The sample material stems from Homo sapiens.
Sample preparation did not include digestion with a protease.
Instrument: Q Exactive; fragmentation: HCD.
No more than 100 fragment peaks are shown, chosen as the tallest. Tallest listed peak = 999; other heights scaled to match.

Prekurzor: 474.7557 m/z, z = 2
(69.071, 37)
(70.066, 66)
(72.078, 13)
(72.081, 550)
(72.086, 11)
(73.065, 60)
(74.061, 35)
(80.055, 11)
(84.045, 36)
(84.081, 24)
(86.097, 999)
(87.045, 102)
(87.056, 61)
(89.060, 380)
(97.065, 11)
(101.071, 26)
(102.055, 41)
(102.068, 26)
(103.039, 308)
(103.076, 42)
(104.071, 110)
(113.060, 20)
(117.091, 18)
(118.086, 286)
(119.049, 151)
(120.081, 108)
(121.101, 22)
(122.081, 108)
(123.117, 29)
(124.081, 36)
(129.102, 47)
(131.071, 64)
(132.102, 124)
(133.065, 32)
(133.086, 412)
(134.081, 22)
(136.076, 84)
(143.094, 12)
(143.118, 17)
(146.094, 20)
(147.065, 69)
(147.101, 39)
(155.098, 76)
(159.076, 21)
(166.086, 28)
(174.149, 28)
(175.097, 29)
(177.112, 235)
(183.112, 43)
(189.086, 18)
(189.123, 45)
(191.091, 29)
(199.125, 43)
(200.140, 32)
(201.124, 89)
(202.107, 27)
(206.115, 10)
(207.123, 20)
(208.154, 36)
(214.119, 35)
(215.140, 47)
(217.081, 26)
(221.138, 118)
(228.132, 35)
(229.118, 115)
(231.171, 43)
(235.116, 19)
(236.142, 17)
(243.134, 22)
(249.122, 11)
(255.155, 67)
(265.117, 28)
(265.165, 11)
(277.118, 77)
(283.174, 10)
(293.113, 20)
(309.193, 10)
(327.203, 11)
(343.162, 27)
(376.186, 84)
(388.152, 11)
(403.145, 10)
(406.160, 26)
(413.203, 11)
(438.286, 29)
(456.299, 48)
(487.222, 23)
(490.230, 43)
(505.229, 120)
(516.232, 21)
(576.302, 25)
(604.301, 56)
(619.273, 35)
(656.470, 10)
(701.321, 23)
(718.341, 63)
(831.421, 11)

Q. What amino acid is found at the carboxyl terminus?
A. Valine, symbol V.

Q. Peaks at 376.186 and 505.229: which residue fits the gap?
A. It works out to 129.043, which fits glutamate (E) (residue mass 129.043).

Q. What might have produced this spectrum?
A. VEFEVNIV
Confidence in the match: 98%

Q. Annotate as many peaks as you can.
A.
mz,ion
72.081,imm V
84.045,imm E-18
86.097,imm L/I
87.056,imm N
102.055,imm E
118.086,y1
120.081,imm F
201.124,a2
229.118,b2
231.171,y2
327.203,y3-18
343.162,internal EVN
376.186,b3
388.152,internal EFE-18
406.160,internal EFE
487.222,b4-18
490.230,internal FEVN
505.229,b4
576.302,a5
604.301,b5
701.321,b6-17
718.341,b6
831.421,b7

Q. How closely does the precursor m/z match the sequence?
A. Using the theoretical m/z of 474.7555, one obtains an error of +0.5 ppm.

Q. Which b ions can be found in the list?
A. b2, b3, b4, b5, b6 and b7.

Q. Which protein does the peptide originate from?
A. Vacuolar protein sorting-associated protein 26C (VPS26C, O14972), residues 270 to 277.